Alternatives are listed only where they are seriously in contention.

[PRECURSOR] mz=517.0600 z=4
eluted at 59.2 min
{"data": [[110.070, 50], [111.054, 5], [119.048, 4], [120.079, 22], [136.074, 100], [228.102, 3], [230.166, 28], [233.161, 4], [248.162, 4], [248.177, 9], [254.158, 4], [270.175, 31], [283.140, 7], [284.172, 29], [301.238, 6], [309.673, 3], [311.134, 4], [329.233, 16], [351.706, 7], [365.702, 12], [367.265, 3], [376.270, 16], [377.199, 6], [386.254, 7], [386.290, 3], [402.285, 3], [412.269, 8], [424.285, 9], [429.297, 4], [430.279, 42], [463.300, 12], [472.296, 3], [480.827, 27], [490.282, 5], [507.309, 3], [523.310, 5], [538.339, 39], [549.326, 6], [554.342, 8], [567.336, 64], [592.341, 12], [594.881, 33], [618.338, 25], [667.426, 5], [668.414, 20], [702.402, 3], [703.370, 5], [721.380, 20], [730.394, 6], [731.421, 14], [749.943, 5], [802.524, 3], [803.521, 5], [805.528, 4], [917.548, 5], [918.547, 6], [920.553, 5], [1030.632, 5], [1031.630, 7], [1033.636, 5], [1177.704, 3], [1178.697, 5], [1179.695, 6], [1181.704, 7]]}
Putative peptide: (+229.16)-VTHYFIDLNK(+229.16)K(+229.16), probability 0.99
Theoretical neutral mass: 2064.2340 Da | Mass error: -11.2 ppm | Backbone bonds with an ion: 10 of 10 | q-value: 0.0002 | Protein: Phytanoyl-CoA hydroxylase-interacting protein (Phyhip, Q8K0S0) | Residues: 34-44 | Order not shown by the fragments: none
Identified fragments: y1 at 376.27, y2^2+ at 367.27, y3^2+ at 424.29, y4^2+ at 480.83, y5^2+ at 538.34, y6^2+ at 594.88, y7^2+ at 668.41, y8^2+ at 749.94, b1 at 329.23, b2 at 430.28, b3 at 567.34, b3^2+ at 284.17, b4 at 730.39, b4^2+ at 365.70, b2-H2O at 412.27, b3-H2O at 549.33, a1 at 301.24, a2 at 402.29, a4 at 702.40, int(YF-CO) at 283.14, int(YF) at 311.13, imm H at 110.07, imm F at 120.08, imm Y at 136.07, tag ion at 230.17

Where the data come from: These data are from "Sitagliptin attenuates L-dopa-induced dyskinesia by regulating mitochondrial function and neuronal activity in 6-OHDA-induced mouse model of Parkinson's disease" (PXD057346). The sample was obtained from Mus musculus. Conditions of this sample: run type: fraction series; material: striatum; mixed conditions: vehicle + L-dopa and sitagliptin + L-dopa; fraction: fraction 03. Enzymatic digestion was performed using trypsin. MS/MS on Orbitrap Exploris 240, fragmentation by HCD.